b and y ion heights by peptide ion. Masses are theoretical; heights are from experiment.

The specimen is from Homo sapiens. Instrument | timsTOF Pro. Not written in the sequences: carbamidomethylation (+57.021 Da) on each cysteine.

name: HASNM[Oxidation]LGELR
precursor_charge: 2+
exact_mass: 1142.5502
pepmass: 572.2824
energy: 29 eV
m_z: [587.351,474.267,410.178,935.461,288.203,734.387,1006.499,848.429,969.446]
h: [100.0,92.6,69.6,63.7,54.1,54.1,43.7,38.5,14.8]
ion: ["y5+","y4+","b4+","y8+","y2+","y6+","y9+","y7+","b9+"]

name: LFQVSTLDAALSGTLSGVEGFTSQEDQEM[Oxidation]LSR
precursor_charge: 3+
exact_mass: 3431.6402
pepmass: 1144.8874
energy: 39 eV
m_z: [975.515,836.860,958.421,389.218,789.451,262.151,576.253,894.399,676.366,522.270,1065.486,1023.441,1379.148,375.235,1093.997,488.287,1137.513,904.477,651.313,1159.636,1151.500,1543.669,1246.668,1046.552,1339.579]
h: [100.0,96.2,80.0,75.0,71.9,66.9,66.3,62.5,60.0,59.4,55.6,55.0,50.6,48.8,46.9,43.1,38.7,37.5,35.6,33.7,33.1,29.4,26.2,25.0,18.1]
ion: ["b9+","y14++","y17++","b3+","b7+","y2+","y9++","y7+","b6+","y4+","y19++","y8+","y26++","y3+","y20++","b4+","y21++","b8+","y5+","b11+","y9+","y13+","b12+","b10+","y11+"]

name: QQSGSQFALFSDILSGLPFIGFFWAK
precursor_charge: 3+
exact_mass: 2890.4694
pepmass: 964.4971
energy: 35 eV
m_z: [685.369,404.229,834.374,698.366,947.458,1112.593,868.472]
h: [100.0,89.8,78.1,63.3,56.2,53.1,32.0]
ion: ["y12++","y3+","b8+","y5+","b9+","y9+","y7+"]

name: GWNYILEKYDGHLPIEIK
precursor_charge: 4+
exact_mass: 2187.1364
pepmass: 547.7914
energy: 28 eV
m_z: [712.460,834.472,511.287,777.930,592.819,656.867,389.239,521.214,599.376,906.541]
h: [100.0,97.4,87.0,72.2,70.5,64.4,62.6,60.0,47.8,33.0]
ion: ["y6+","y14++","y9++","y13++","y10++","y11++","y3+","b4+","y5+","y8+"]

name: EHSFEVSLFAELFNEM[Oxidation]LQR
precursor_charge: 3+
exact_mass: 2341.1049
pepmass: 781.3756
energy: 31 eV
m_z: [563.297,533.771,574.275,953.451,806.383,816.352,1076.505,692.340,1195.578,1066.535]
h: [100.0,97.1,88.3,70.8,68.9,55.3,54.3,47.6,45.6,41.7]
ion: ["y4+","y8++","b10++","y7+","y6+","b7+","b9+","y5+","y9+","y8+"]

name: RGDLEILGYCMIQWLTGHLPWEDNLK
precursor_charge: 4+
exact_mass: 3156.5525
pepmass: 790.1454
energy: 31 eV
m_z: [1181.061,868.941,804.912,854.473,925.483,1071.019,1152.551,797.452,1072.524,684.367,571.283,427.740]
h: [100.0,48.5,45.9,37.1,37.1,35.3,27.6,26.5,26.1,21.0,18.8,11.4]
ion: ["y19++","y14++","y13++","b8+","y15++","y17++","y18++","b7+","b18++","b6+","b5+","b8++"]

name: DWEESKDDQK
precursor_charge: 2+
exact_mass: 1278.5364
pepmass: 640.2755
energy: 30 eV
m_z: [390.198,849.395,560.199,978.437,505.225,275.171,302.114,431.156,890.353,720.352,633.320]
h: [100.0,100.0,95.2,91.4,90.4,82.7,79.8,79.8,78.9,49.0,37.5]
ion: ["y3+","y7+","b4+","y8+","y4+","y2+","b2+","b3+","b7+","y6+","y5+"]

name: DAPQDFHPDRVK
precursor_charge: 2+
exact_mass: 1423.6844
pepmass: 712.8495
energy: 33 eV
m_z: [811.337,402.282,674.278,898.489,614.362,751.421]
h: [100.0,95.2,71.4,58.0,45.2,28.6]
ion: ["b7+","y3+","b6+","y7+","y5+","y6+"]

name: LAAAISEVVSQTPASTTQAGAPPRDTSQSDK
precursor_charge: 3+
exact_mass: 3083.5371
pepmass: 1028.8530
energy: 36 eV
m_z: [1008.485,565.775,327.203,601.294,1072.514,830.400,779.876,477.230,656.361,1165.565,854.498,1323.136,909.435,440.287,957.961,1116.030,1130.544,1069.589,755.430]
h: [100.0,79.7,65.9,56.2,55.3,53.5,51.2,49.3,43.3,41.0,40.1,36.9,35.9,34.6,32.7,29.0,20.7,18.4,13.4]
ion: ["y20++","y10++","b4+","y11++","y21++","y16++","y15++","y4+","b7+","y23++","b9+","y26++","y18++","b5+","y19++","y22++","y10+","b11+","b8+"]

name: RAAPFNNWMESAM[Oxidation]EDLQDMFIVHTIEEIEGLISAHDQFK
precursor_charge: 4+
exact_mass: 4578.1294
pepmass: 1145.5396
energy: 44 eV
m_z: [674.326,228.146,1115.584,609.280,915.468,386.198,422.240,299.183,983.997,832.395,1088.509,771.390,745.363,957.469,657.347,1522.657,945.479,543.304]
h: [100.0,93.2,93.2,82.6,76.5,75.8,65.1,63.6,62.1,60.6,60.6,53.0,43.2,36.4,35.6,33.3,29.5,24.2]
ion: ["y5+","b2+","y10+","b10++","y16++","b7++","y3+","b3+","y17++","y7+","b9+","b7+","y6+","b8+","b6+","b13+","y8+","b5+"]

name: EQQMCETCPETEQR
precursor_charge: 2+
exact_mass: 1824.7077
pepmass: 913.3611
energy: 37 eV
m_z: [386.167,759.363,1020.441,432.220,1309.515,919.394,303.178]
h: [100.0,85.8,85.8,83.8,78.8,73.7,58.6]
ion: ["b3+","y6+","y8+","y3+","y10+","y7+","y2+"]

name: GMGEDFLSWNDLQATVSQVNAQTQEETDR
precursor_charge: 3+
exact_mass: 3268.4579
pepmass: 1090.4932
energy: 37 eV
m_z: [649.279,753.345,750.313,878.385,637.229,1006.444]
h: [100.0,91.9,91.0,60.4,59.5,23.4]
ion: ["y5+","y13++","b7+","y7+","b6+","y8+"]

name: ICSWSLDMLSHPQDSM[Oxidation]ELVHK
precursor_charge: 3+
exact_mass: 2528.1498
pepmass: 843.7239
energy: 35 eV
m_z: [600.290,1017.424,891.911,948.453,714.326,274.122,991.969,547.233,1128.525,747.349,361.154,634.265,974.461,1085.009,772.402]
h: [100.0,84.7,82.4,80.9,70.2,61.1,55.0,51.1,44.3,43.5,42.7,42.7,42.7,38.2,9.2]
ion: ["y10++","b17++","y15++","y16++","b12++","b2+","y17++","b4+","y19++","b6+","b3+","b5+","y8+","y18++","y6+"]

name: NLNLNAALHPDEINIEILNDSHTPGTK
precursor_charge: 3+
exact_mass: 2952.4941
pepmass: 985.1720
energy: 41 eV
m_z: [503.282,886.452,1069.527,821.931,656.331,402.235,769.894,455.261,942.994,948.471,996.997,711.378,1276.641,1363.691,842.400,961.521,956.443]
h: [100.0,78.6,66.9,64.8,62.7,47.6,47.6,44.1,40.0,39.3,38.6,36.5,34.5,33.8,27.6,27.6,6.2]
ion: ["y5+","b16++","y10+","b15++","y12++","y4+","y14++","b4+","b17++","y17++","y18++","b7+","b23++","y25++","y8+","b9+","y9+"]